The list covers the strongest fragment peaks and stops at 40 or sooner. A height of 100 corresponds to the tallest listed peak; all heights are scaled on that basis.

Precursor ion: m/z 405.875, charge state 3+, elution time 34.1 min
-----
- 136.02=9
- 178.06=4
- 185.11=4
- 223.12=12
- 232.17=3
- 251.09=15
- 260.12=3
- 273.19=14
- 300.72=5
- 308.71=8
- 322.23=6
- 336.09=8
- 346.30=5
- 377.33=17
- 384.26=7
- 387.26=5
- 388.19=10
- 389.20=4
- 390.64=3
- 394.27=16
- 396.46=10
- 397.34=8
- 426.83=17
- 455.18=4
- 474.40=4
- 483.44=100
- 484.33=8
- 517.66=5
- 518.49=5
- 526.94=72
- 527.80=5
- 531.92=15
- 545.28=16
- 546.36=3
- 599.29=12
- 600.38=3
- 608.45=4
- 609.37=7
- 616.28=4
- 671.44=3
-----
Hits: {"YSLVHAPSEGR": "confident"}
Mods: none; Chemical formula: C53H82N16O17; Monoisotopic mass: 1214.6044 Da; Cleavages seen: 7 of 10; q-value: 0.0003; Observed mass: 1214.603 Da
Fragment annotation:
ion	m/z
immonium Y	136.02
a2	223.12
y2	232.17
b2	251.09
y5^2	273.19
y6^2	308.71
b6^2 or a3	336.09
y7^2	377.33
y8^2	426.83
y9^2	483.44
y10^2	526.94
y5	545.28
y5 isotope	546.36
y6-NH3	599.29
y6	616.28
b6	671.44

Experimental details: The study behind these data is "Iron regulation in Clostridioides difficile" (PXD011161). Sample species: Clostridioides difficile 050-P50-2011. The sample: material: cells (cytoplasmic proteome); genotype: wild type; treatment: high iron; dose: 15 µM iron; time: exponential growth phase; medium: Clostridium difficile minimal medium (CDMM). Proteolysis: trypsin. The peptide ions were fragmented by CID; the mass spectrometer was LTQ Orbitrap Elite. Low-resolution MS/MS; allow 0.5 m/z on fragment masses.